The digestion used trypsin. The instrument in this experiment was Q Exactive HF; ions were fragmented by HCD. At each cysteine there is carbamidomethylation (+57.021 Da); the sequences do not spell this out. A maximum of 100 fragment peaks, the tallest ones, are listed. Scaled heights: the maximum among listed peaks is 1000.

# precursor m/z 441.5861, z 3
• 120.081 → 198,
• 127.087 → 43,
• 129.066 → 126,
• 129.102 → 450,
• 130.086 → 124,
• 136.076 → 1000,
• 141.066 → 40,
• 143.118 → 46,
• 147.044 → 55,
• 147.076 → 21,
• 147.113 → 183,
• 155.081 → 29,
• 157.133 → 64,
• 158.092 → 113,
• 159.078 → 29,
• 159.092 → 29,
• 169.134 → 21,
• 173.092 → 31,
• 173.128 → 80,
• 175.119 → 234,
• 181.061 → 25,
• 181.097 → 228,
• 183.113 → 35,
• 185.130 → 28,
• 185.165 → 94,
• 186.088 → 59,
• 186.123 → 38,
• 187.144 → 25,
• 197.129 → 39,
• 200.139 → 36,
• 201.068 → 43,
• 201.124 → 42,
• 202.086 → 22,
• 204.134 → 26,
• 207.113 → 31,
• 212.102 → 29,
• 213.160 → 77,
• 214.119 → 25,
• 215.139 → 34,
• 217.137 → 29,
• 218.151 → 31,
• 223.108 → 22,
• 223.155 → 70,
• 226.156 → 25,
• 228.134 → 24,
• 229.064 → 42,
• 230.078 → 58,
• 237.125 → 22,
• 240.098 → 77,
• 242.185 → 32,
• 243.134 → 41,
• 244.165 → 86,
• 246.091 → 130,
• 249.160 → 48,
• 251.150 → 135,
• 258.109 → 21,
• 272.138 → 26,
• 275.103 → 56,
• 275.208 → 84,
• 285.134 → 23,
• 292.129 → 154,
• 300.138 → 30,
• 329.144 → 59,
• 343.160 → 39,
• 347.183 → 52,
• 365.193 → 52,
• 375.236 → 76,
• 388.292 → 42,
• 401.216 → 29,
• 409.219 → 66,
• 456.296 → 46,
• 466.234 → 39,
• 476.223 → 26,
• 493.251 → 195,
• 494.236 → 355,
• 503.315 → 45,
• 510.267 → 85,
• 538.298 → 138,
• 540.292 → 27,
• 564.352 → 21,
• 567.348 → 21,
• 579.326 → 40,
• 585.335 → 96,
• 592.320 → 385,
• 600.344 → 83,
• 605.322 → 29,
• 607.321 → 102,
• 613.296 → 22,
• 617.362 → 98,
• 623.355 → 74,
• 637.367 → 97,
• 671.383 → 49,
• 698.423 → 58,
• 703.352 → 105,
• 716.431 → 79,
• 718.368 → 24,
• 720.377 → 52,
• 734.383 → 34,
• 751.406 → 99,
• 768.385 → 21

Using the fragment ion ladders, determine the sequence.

Converting the precursor at m/z 441.5861 (3+) to neutral mass gives 1321.736 Da.

Reading from the C-terminal end, the y series starts at water plus a proton (19.018):
y1 147.113: +128.095 = K
y2 275.208: +128.095 = K
y3 388.292: +113.084 = L/I
y4 503.315: +115.023 = D
y5 617.362: +114.047 = N
y6 716.431: +99.069 = V
Gap from the last y ion to MH+: 606.31 = a stretch that the mass alone does not identify

Take a proton (1.007) as the start and read the b series from the N-terminus:
b2 251.150: +250.143 = tentatively H + L/I, order unknown
b3 365.193: +114.043 = N
b4 494.236: +129.043 = E
b5 607.321: +113.085 = L/I

Partial sequence: [250.143 Da]NELVNDLKK. Each L may be isoleucine.

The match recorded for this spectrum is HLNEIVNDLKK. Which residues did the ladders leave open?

250.143: HL, 250.143 by calculation
Total: 1321.735 Da calculated, 1321.736 Da from the precursor.

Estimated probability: 0.99
Annotated peaks:
mz,ion
129.102,y1-H2O
494.236,b4
147.113,y1
251.150,b2
130.086,y1-NH3
607.321,b5
617.362,y5
275.208,y2
716.431,y6
223.155,a2
698.423,y6-H2O
347.183,b3-H2O
365.193,b3
503.315,y4
388.292,y3
579.326,a5
476.223,b4-H2O